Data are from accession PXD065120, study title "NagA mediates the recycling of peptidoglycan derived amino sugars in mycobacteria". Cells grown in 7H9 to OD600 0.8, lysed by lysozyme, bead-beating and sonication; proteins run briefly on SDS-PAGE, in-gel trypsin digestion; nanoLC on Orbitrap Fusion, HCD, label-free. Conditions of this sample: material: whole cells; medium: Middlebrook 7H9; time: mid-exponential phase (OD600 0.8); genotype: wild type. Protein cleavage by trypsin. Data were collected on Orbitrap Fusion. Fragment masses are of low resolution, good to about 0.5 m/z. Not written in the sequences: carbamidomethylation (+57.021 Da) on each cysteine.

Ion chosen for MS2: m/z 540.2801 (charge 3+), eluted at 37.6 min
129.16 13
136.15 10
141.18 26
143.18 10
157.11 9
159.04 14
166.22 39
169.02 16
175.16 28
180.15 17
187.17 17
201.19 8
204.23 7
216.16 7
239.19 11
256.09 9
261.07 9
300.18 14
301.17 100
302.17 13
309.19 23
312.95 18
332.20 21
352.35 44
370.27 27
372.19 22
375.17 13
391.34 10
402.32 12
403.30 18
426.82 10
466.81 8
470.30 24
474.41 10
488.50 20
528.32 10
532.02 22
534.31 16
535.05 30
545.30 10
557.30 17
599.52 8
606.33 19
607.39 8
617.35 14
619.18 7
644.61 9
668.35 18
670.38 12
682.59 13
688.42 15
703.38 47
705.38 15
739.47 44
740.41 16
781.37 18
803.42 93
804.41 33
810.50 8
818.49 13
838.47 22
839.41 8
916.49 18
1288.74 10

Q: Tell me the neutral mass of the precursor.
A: Result 1617.818 Da; calc: (m/z − 1.00728) × 3.

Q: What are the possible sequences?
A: LRAEM(+15.99)ADLPAYAPGK
Match confidence: 99%

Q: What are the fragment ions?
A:
mz,ion
204.23,y2
301.17,y3
372.19,y4
606.33,y6
703.38,y7
352.35,y7^2
470.30,b4
617.35,b5
309.19,b5^2
688.42,b6
803.42,b7
402.32,b7^2
916.49,b8
129.16,y1-H2O
670.38,b6-H2O
136.15,imm(Y)
607.39,y6 iso1
804.41,b7 iso1

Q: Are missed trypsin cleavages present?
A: Yes: after R2 (1 in all).